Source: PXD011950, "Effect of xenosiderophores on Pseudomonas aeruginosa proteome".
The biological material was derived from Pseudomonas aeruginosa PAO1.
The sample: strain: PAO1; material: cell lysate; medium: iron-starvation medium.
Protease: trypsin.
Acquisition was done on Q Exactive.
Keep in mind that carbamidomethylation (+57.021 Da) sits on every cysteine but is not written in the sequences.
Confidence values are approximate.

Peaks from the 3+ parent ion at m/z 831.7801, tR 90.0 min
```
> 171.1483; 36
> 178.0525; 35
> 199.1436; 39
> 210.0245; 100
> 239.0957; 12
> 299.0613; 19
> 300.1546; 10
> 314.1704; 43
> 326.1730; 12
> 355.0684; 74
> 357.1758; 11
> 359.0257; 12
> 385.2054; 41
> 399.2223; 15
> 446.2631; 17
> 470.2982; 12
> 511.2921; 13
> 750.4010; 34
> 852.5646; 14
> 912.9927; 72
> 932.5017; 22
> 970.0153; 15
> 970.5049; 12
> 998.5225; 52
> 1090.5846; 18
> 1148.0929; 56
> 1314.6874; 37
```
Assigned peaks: y4+ (446.2631) | y9+ (932.5017) | y13+ (1314.6874) | y15++ +GK (750.4010) | y18++ +PID (912.9927) | y19++ +N (970.0153) | y20++ +G (998.5225) | y22++ +AL (1090.5846) | y23++ +D (1148.0929) | b2+ +VV (199.1436) | b3+ +D (314.1704) | b4+ +A (385.2054) | a2+ (171.1483) | int DAL (300.1546) | int PID (326.1730) | int DALG (357.1758) | int VDAL (399.2223)
ID: VVDALGNPIDGKGPIDAKATDAVEK [fairly high, 90%]
Modified residues: none | Error: +2.5 ppm | Explained intensity: 64% | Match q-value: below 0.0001 | Organism: Pseudomonas aeruginosa | Measured neutral mass: 2492.318 Da | Residues the ladder does not order: P8-D10, G11-K12, G13-D16, A17-D21, A22-K25